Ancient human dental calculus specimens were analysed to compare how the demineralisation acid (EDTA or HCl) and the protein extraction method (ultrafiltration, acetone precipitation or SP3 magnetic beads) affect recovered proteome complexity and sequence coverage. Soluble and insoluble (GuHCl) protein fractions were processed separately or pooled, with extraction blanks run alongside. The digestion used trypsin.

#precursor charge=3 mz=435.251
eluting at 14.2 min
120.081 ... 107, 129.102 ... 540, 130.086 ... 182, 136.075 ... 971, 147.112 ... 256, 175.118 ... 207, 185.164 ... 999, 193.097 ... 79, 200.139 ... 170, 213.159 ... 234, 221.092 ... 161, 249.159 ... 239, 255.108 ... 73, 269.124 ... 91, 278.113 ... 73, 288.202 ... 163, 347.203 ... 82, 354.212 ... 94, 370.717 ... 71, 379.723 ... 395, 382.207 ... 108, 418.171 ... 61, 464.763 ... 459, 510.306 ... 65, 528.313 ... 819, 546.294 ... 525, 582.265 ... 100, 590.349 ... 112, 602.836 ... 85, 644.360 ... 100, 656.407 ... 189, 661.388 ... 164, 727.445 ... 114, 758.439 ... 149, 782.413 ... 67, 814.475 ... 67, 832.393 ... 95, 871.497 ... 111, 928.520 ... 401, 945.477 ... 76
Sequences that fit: {"VLYGGSAKPGNIK": "almost certain, 99%"}
PTMs: none
Molecular formula: C59H98N16O17
Calculated mass: 1302.7296 Da
Intensity explained: 74%
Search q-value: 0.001
Residues the ladder does not order: P9-I12
What each peak is: y1-H2O at 129.102, y1-NH3 at 130.086, imm(Y) at 136.075, y1 at 147.112, a2 at 185.164, internal YG-CO at 193.097, internal AK at 200.139, b2 at 213.159, internal YG at 221.092, internal PGN at 269.124, internal YGG at 278.113, internal AKPG at 354.212, internal PGNI at 382.207, y10^2 at 464.763, y5 at 528.313, y11^2 at 546.294, y12^2 at 602.836, y6 at 656.407, y7 at 727.445, y8 at 814.475, y9 at 871.497, y10 at 928.520